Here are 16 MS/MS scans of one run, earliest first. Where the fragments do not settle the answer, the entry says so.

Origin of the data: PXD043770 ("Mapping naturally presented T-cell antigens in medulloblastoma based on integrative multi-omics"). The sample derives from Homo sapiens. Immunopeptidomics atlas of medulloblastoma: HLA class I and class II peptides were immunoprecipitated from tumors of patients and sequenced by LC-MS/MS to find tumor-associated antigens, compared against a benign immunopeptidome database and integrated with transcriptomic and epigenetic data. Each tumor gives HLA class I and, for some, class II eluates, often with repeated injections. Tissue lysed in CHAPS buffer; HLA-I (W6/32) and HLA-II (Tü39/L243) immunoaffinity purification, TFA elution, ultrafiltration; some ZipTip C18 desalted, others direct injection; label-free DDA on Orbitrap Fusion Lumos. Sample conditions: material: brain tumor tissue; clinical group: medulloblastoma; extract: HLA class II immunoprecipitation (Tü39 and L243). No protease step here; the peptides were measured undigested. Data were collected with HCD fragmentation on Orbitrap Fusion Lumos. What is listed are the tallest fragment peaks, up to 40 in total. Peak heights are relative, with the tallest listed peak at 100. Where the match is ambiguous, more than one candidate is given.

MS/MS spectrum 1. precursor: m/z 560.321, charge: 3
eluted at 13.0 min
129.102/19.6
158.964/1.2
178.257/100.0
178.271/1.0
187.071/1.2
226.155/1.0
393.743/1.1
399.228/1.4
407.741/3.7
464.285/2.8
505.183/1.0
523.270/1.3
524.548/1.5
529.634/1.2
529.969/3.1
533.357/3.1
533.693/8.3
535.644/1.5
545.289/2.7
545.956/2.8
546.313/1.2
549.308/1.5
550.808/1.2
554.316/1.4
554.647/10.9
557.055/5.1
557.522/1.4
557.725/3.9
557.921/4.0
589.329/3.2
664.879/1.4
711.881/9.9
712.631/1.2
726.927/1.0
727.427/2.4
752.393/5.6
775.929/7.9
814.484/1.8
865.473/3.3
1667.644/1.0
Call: KKSKENVLYKKQEG
P(correct): 90%
Also possible: n/a
Elemental formula: C74H127N21O23 | Monoisotopic mass: 1677.9414 Da | Explained intensity: 32% | Protein's organism: Homo sapiens | Order taken from the database: S3-V7, K10-G14
Ion assignments: 129.102 (b(2)²⁺), 187.071 (y(2)-H2O), 399.228 (b(7)-NH3²⁺), 407.741 (b(7)²⁺), 464.285 (b(8)²⁺), 554.316 (p-H2O³⁺), 554.647 (p-NH3³⁺), 589.329 (y(5)), 711.881 (y(12)²⁺), 752.393 (y(6)), 775.929 (y(13)²⁺), 814.484 (b(7)), 865.473 (y(7))

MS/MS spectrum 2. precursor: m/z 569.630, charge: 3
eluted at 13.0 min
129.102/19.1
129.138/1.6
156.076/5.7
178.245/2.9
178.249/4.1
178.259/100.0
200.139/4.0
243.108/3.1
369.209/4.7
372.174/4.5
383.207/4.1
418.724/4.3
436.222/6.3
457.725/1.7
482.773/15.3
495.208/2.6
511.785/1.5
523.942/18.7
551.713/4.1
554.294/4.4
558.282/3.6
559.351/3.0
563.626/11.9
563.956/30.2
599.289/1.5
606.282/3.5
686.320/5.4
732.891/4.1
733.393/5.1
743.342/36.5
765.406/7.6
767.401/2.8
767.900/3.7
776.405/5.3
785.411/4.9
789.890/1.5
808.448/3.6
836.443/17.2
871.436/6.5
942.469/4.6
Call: KSRMYVAKGSARESH
P(correct): 99%
Also possible: n/a
Elemental formula: C71H119N25O22S | Monoisotopic mass: 1705.8682 Da | Explained intensity: 52% | Protein's organism: Homo sapiens | Order taken from the database: S2-V6, A11-E13
Ion assignments: 156.076 (y(1)), 200.139 (int. AK), 243.108 (y(2)), 372.174 (y(7)²⁺), 383.207 (b(6)²⁺), 418.724 (b(7)²⁺), 436.222 (y(8)²⁺), 482.773 (b(8)²⁺), 563.626 (p-H2O³⁺), 563.956 (p-NH3³⁺), 599.289 (y(5)), 686.320 (y(6)), 732.891 (b(13)²⁺), 733.393 (b(13)²⁺ 13C), 743.342 (y(7)), 765.406 (b(6)), 767.401 (b(14)-H2O²⁺), 767.900 (b(14)-H2O²⁺ 13C), 776.405 (b(14)²⁺), 789.890 (y(14)²⁺), 808.448 (a(7)), 836.443 (b(7)), 871.436 (y(8)), 942.469 (y(9))

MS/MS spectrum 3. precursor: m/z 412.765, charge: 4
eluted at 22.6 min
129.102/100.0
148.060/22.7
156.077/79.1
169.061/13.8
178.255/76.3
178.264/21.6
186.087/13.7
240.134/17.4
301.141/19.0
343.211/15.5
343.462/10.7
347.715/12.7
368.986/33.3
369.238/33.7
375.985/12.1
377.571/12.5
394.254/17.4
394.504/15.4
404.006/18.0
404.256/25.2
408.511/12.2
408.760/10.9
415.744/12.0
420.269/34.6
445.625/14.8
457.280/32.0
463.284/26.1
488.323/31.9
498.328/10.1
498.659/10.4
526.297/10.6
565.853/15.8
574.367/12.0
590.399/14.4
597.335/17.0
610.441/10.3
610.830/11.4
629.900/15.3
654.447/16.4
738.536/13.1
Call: GQKVRLLKKALEKH
P(correct): 90%
Also possible: n/a
Elemental formula: C74H134N24O18 | Monoisotopic mass: 1647.0308 Da | Explained intensity: 25% | Protein's organism: Homo sapiens | Order taken from the database: G1-Q2, V4-K9, L11-K13
Ion assignments: 156.077 (y(1)), 169.061 (b(2)-NH3), 186.087 (b(2)), 408.511 (p-NH3⁴⁺), 408.760 (p-NH3⁴⁺ 13C), 445.625 (y(11)³⁺), 488.323 (y(12)³⁺), 498.328 (b(13)³⁺), 498.659 (b(13)³⁺ 13C), 526.297 (y(4)), 597.335 (y(5))

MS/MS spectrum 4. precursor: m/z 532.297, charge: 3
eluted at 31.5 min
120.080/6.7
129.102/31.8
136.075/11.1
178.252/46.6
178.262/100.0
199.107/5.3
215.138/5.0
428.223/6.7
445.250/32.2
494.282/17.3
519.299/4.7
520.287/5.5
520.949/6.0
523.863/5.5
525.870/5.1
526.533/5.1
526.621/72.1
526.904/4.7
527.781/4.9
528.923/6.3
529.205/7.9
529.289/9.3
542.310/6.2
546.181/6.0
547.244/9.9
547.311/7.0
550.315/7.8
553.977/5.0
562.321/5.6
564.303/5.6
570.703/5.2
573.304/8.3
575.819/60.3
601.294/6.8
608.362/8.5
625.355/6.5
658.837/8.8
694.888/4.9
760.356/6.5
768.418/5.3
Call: RQRLAPLAEDVRGN
P(correct): 60%
Also possible: n/a
Ion assignments: 428.223 (y(4)-NH3), 445.250 (y(4)), 526.621 (p-NH3³⁺), 575.819 (b(10)²⁺), 608.362 (b(5)-NH3), 625.355 (b(11)²⁺), 694.888 (b(12)-NH3²⁺), 760.356 (y(7))

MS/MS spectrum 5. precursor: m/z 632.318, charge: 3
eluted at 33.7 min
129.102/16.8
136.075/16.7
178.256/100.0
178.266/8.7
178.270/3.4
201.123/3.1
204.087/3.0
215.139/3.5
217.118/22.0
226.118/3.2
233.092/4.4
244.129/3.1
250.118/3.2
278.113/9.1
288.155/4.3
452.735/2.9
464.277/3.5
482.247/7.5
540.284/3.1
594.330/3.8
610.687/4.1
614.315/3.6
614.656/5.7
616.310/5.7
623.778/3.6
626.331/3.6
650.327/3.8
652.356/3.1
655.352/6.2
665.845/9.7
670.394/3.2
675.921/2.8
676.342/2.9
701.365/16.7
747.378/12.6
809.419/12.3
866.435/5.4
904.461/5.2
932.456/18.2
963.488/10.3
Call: YNPQSRSVPPSASHVAPT
P(correct): 90%
Also possible: n/a
Elemental formula: C82H127N25O27 | Monoisotopic mass: 1893.9333 Da | Explained intensity: 33% | Protein's organism: Homo sapiens | Order taken from the database: Y1-N2, P3-V8, P10-V15, P17-T18
Ion assignments: 136.075 (imm Y), 217.118 (y(2)), 250.118 (a(2)), 278.113 (b(2)), 288.155 (y(3)), 482.247 (y(10)²⁺), 655.352 (int. PQSRSV), 809.419 (y(16)²⁺), 866.435 (y(9)), 904.461 (a(8)), 932.456 (b(8)), 963.488 (y(10))

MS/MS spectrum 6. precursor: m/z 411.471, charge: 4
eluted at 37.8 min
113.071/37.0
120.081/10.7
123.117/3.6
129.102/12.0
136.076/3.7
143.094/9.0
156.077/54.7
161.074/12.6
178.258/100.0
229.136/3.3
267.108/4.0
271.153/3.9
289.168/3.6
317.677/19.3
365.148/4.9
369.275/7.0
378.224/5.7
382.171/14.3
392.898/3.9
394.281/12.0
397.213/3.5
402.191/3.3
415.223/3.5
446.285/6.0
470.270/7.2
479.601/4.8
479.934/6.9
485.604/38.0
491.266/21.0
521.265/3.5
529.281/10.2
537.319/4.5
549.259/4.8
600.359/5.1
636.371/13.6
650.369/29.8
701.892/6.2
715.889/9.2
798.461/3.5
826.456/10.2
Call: GMGRFIPRKAFPEH
P(correct): 99%
Also possible: n/a
Elemental formula: C75H115N23O17S | Monoisotopic mass: 1641.8562 Da | Explained intensity: 36% | Protein's organism: Homo sapiens | Order taken from the database: G3-R4, P7-F11, P12-E13
Ion assignments: 120.081 (imm F), 156.077 (y(1)), 161.074 (a(2)), 267.108 (y(2)-H2O), 382.171 (y(3)), 397.213 (y(13)⁴⁺), 402.191 (b(4)), 485.604 (y(12)³⁺), 491.266 (y(8)²⁺), 521.265 (a(5)), 529.281 (y(13)³⁺), 549.259 (b(5)), 600.359 (int. PRKAF)

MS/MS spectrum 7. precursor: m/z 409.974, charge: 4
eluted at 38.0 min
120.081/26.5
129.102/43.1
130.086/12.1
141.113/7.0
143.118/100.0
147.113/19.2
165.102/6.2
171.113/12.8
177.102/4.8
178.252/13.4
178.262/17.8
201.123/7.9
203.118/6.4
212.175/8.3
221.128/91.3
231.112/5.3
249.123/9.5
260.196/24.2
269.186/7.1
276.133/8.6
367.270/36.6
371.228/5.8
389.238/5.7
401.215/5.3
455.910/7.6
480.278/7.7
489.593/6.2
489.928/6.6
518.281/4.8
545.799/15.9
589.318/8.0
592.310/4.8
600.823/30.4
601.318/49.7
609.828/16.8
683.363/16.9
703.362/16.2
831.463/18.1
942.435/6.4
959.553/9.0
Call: GLTFQMKKNAEELK
P(correct): 99%
Also possible: n/a
Elemental formula: C72H121N19O22S | Monoisotopic mass: 1635.8654 Da | Explained intensity: 82% | Protein's organism: Homo sapiens | Order taken from the database: G1-L2
Ion assignments: 120.081 (imm F), 129.102 (y(1)-H2O), 130.086 (y(1)-NH3), 143.118 (a(2)), 147.113 (y(1)), 171.113 (b(2)), 221.128 (int. TF-CO), 231.112 (int. TF-H2O), 249.123 (int. TF), 260.196 (y(2)), 276.133 (int. FQ), 371.228 (y(3)-H2O), 389.238 (y(3)), 401.215 (b(4)-H2O), 455.910 (y(11)³⁺), 480.278 (y(8)²⁺), 489.593 (y(12)³⁺), 489.928 (y(12)³⁺ 13C), 518.281 (y(4)), 545.799 (y(9)²⁺), 589.318 (y(5)), 600.823 (y(10)-H2O²⁺), 601.318 (y(10)-NH3²⁺), 609.828 (y(10)²⁺), 683.363 (y(11)²⁺), 703.362 (y(6)), 831.463 (y(7)), 959.553 (y(8))

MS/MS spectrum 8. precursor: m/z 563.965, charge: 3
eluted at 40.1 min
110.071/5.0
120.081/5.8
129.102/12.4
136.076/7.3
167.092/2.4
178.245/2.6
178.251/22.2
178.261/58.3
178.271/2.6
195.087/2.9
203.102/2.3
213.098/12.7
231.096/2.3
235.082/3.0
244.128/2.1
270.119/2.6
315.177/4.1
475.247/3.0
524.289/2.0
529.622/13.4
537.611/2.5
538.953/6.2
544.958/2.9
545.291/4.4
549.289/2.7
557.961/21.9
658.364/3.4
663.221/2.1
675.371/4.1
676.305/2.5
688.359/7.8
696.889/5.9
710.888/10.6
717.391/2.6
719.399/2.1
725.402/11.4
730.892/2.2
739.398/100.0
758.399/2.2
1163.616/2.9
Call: GTRPFVISRSTFAGHG
P(correct): 90%
Also possible: n/a
Elemental formula: C75H116N24O21 | Monoisotopic mass: 1688.8747 Da | Explained intensity: 52% | Protein's organism: Homo sapiens | Order taken from the database: T2-R3, P4-V6, I7-R9, S10-F12, H15-G16
Ion assignments: 110.071 (imm H), 120.081 (imm F), 195.087 (y(2)-H2O), 213.098 (y(2)), 270.119 (y(3)), 315.177 (b(3)), 544.958 (y(15)³⁺), 545.291 (y(15)³⁺ 13C), 557.961 (p-H2O³⁺), 658.364 (b(6)), 675.371 (b(12)²⁺), 676.305 (y(7)), 688.359 (y(13)²⁺), 710.888 (b(13)²⁺), 739.398 (b(14)²⁺)

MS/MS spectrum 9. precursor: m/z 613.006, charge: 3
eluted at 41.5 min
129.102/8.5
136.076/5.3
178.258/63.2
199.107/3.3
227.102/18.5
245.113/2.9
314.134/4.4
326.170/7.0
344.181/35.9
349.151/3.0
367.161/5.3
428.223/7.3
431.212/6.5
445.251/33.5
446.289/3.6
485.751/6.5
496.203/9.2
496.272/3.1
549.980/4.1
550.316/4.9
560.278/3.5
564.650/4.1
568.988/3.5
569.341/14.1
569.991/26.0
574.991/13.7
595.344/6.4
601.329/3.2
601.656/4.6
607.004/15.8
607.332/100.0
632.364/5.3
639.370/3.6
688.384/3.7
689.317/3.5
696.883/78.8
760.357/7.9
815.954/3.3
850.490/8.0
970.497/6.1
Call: ELRQRLAPLAEDVRGN
P(correct): 90%
Also possible: n/a
Elemental formula: C77H133N27O25 | Monoisotopic mass: 1835.9966 Da | Explained intensity: 55% | Protein's organism: Homo sapiens | Order taken from the database: L2-A7, P8-L9, V13-N16
Ion assignments: 428.223 (y(4)-NH3), 445.251 (y(4)), 485.751 (y(9)²⁺), 560.278 (y(5)), 569.991 (y(15)³⁺), 607.004 (p-H2O³⁺), 607.332 (p-NH3³⁺), 639.370 (b(11)²⁺), 689.317 (y(6)), 696.883 (b(12)²⁺), 760.357 (y(7)), 815.954 (b(14)-NH3²⁺), 850.490 (b(7)-NH3), 970.497 (y(9))

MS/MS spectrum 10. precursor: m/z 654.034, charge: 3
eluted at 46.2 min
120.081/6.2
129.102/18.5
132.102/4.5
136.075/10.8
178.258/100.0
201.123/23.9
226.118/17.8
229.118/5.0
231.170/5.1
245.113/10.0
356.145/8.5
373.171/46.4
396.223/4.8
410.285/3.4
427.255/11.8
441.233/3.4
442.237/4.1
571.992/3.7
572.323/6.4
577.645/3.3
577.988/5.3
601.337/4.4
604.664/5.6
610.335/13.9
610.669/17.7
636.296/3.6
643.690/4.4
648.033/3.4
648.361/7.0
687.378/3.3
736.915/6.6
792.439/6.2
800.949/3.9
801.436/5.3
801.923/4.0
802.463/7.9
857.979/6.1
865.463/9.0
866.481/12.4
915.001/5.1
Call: DLQNFLKKENKNEKVI
P(correct): 90%
Also possible: n/a
Elemental formula: C87H146N24O27 | Monoisotopic mass: 1959.0789 Da | Explained intensity: 22% | Protein's organism: Homo sapiens | Order taken from the database: D1-L2, N4-K14
Ion assignments: 120.081 (imm F), 132.102 (y(1)), 201.123 (a(2)), 229.118 (b(2)), 231.170 (y(2)), 648.033 (p-H2O³⁺), 648.361 (p-NH3³⁺), 802.463 (y(13)²⁺), 857.979 (y(14)-NH3²⁺), 865.463 (b(14)²⁺), 866.481 (y(14)²⁺), 915.001 (b(15)²⁺)

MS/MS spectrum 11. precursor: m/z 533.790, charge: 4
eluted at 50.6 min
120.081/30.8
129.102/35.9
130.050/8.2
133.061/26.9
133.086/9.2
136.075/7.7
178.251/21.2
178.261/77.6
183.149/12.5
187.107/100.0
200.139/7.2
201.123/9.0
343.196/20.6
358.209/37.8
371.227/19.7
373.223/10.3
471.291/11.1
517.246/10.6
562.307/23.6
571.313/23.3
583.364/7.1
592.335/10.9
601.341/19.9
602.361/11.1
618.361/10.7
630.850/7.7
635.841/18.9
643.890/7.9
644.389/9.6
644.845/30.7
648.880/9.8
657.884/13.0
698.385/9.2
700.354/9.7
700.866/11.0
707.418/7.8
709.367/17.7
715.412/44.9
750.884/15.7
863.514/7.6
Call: EGKEKKVNIDFEPFKPIN
P(correct): 90%
Also possible: n/a
Elemental formula: C98H154N24O29 | Monoisotopic mass: 2131.1314 Da | Explained intensity: 40% | Protein's organism: Homo sapiens | Order taken from the database: E1-D10, P16-I17
Ion assignments: 120.081 (imm F), 133.061 (y(1)), 343.196 (y(3)), 358.209 (y(6)²⁺), 373.223 (int. PFK), 471.291 (y(4)), 562.307 (b(10)-H2O²⁺), 571.313 (b(10)²⁺), 618.361 (y(5)), 635.841 (b(11)-H2O²⁺), 644.845 (b(11)²⁺), 698.385 (y(6)-NH3), 709.367 (b(12)²⁺), 715.412 (y(6))

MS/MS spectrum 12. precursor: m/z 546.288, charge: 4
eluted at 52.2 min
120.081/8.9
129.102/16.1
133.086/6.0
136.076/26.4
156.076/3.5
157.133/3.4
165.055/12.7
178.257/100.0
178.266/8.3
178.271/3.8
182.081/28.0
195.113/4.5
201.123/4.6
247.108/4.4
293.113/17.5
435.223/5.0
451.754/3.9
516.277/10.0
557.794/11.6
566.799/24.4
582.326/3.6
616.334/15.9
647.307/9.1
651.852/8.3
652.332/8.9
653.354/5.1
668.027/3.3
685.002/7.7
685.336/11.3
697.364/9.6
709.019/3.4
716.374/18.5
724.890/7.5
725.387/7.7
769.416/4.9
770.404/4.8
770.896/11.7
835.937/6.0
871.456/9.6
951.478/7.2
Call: RKNPKFMETVAEKALQEY
P(correct): 90%
Also possible: n/a
Elemental formula: C97H156N26O29S | Monoisotopic mass: 2181.1252 Da | Explained intensity: 39% | Protein's organism: Homo sapiens | Order taken from the database: R1-M7, K13-E17
Ion assignments: 120.081 (imm F), 136.076 (imm Y), 182.081 (y(1)), 293.113 (y(2)-H2O), 451.754 (b(7)²⁺), 516.277 (b(8)²⁺), 557.794 (b(9)-H2O²⁺), 566.799 (b(9)²⁺), 616.334 (b(10)²⁺), 651.852 (b(11)²⁺), 716.374 (b(12)²⁺), 951.478 (y(8))

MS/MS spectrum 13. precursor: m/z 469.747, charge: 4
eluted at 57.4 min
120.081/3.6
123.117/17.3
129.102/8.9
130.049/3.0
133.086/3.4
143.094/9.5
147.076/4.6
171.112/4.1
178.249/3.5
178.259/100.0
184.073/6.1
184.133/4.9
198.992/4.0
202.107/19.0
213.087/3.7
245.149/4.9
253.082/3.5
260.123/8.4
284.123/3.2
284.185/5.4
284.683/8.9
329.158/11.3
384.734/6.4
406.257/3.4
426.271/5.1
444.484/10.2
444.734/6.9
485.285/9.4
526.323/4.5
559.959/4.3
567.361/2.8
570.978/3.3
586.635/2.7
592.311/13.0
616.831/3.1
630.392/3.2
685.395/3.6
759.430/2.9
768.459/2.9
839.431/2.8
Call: TPDAMKAAM[Oxidation]ALEKKLNQ
P(correct): 80%
Also possible: TPDAM[Oxidation]KAAMALEKKLNQ (10%)
Positional isomers that this scan does not fully resolve.
Protein's organism: Homo sapiens
Ion assignments (top candidate): 130.049 (y(1)-NH3), 147.076 (y(1)), 171.112 (a(2)), 444.484 (y(16)⁴⁺), 444.734 (y(16)⁴⁺ 13C), 559.959 (y(15)³⁺), 592.311 (y(16)³⁺), 616.831 (y(11)²⁺), 630.392 (y(5)), 759.430 (y(6)), 839.431 (y(15)²⁺)

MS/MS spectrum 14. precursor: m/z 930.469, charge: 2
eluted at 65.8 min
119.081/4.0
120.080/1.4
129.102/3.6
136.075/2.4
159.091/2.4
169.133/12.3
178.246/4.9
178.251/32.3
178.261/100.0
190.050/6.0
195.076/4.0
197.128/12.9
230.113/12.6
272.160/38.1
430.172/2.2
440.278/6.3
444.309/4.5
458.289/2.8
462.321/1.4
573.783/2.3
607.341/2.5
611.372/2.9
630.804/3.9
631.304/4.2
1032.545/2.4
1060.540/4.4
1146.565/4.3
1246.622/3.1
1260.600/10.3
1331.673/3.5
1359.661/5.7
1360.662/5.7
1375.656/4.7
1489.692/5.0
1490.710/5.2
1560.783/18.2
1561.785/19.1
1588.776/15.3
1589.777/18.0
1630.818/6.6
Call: TQPEYRVSVWENVPVG
P(correct): 90%
Also possible: n/a
Elemental formula: C84H126N22O26 | Monoisotopic mass: 1858.9214 Da | Explained intensity: 38% | Protein's organism: Homo sapiens | Order taken from the database: T1-Q2, P3-V9, P14-G16
Ion assignments: 136.075 (imm Y), 159.091 (imm W), 230.113 (b(2)), 272.160 (y(3)), 430.172 (int. WEN), 1032.545 (a(9)), 1060.540 (b(9)), 1246.622 (b(10)), 1375.656 (b(11)), 1489.692 (b(12)), 1560.783 (a(13)), 1561.785 (a(13) 13C), 1588.776 (b(13)), 1589.777 (b(13) 13C), 1630.818 (y(14))

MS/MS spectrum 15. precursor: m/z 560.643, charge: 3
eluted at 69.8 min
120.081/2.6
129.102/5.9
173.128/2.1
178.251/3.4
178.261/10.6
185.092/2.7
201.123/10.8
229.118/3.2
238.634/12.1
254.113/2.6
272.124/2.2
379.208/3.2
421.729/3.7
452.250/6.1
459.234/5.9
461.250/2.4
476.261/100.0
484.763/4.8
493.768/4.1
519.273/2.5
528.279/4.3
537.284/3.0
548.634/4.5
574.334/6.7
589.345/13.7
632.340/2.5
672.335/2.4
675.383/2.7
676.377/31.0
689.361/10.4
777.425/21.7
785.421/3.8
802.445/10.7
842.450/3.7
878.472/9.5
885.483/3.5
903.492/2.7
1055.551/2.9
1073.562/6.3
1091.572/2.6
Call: DLKQFGLTTSIPFRG
P(correct): 99%
Also possible: n/a
Elemental formula: C77H122N20O22 | Monoisotopic mass: 1678.9043 Da | Explained intensity: 81% | Protein's organism: Homo sapiens | Order taken from the database: D1-L2, K3-F5, F13-G15
Ion assignments: 120.081 (imm F), 201.123 (a(2)), 229.118 (b(2)), 238.634 (y(4)²⁺), 379.208 (y(3)), 452.250 (b(8)²⁺), 459.234 (y(4)-NH3), 461.250 (int. KQFG), 476.261 (y(4)), 493.768 (b(9)-H2O²⁺), 537.284 (b(10)-H2O²⁺), 589.345 (y(5)), 632.340 (b(5)), 672.335 (b(6)-NH3), 676.377 (y(6)), 689.361 (b(6)), 777.425 (y(7)), 785.421 (b(7)-NH3), 802.445 (b(7)), 878.472 (y(8)), 885.483 (b(8)-H2O), 903.492 (b(8)), 1073.562 (b(10)-H2O), 1091.572 (b(10))

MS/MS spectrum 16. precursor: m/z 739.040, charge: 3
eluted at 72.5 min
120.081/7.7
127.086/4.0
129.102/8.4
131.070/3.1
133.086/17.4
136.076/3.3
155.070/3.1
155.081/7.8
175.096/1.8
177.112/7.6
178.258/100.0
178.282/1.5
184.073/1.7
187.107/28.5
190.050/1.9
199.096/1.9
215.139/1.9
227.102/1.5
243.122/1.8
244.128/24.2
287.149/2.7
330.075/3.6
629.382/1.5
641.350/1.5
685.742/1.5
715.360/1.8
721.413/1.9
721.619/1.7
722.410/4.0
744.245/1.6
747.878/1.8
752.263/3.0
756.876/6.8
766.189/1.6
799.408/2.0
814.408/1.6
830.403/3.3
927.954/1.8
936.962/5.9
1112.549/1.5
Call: ESGKFHISPEGFLTINDVGPA
P(correct): 90%
Also possible: n/a
Elemental formula: C100H151N25O32 | Monoisotopic mass: 2214.0957 Da | Explained intensity: 29% | Protein's organism: Homo sapiens | Order taken from the database: E1-I7, S8-E10, G11-L13, T14-D17, P20-A21
Ion assignments: 120.081 (imm F), 187.107 (y(2)), 244.128 (y(3)), 715.360 (b(13)²⁺), 756.876 (b(14)-H2O²⁺), 799.408 (b(7)), 927.954 (b(17)-H2O²⁺), 936.962 (b(17)²⁺), 1112.549 (b(10))